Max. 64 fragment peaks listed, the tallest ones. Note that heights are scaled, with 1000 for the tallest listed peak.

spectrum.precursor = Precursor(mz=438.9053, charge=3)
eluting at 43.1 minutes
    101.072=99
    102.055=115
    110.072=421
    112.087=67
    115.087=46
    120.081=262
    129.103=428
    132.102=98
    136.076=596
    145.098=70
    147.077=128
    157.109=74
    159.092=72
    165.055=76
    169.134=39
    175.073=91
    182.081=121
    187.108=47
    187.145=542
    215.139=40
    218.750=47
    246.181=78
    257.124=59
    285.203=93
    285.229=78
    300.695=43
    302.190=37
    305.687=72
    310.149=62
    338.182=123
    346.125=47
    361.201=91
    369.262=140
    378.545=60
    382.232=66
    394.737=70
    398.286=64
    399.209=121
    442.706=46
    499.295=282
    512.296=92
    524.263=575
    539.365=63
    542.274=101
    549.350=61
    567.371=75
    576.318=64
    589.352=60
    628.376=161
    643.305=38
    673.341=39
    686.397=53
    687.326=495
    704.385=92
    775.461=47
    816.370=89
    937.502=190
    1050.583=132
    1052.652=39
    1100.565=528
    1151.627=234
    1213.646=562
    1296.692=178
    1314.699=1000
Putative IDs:
#1 TIRKEYWRY: firm
Molecular formula: C62H91N17O15 | Precursor error: +4.6 ppm | Backbone bonds with an ion: 7 of 8 | Protein match: Protein farnesyltransferase/geranylgeranyltransferase type-1 subunit alpha (FNTA, P49354) | Location: 350-358 | Organism: Homo sapiens | Stretches of unproven order: R3-K4
Fragment ions: precursor = 1314.699, imm. Y = 136.076, y3 = 524.263, y8 = 1213.646, a2 = 187.145, y7 = 1100.565, y4 = 687.326, b5 = 628.376, y2 = 338.182, y1 = 182.081, imm. E = 102.055, y7-NH3++ = 542.274, internal RK = 285.203, y5 = 816.370, imm. W = 159.092, b5-H2O++ = 305.687, imm. R-NH3 = 112.087, internal IRK = 398.286, b2 = 215.139

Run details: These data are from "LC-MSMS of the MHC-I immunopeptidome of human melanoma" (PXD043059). Organism(s): Homo sapiens. Conditions of this sample: extract: MHC class I immunoprecipitated peptides. No protease step here; the peptides were measured undigested. The instrument was orbitrap.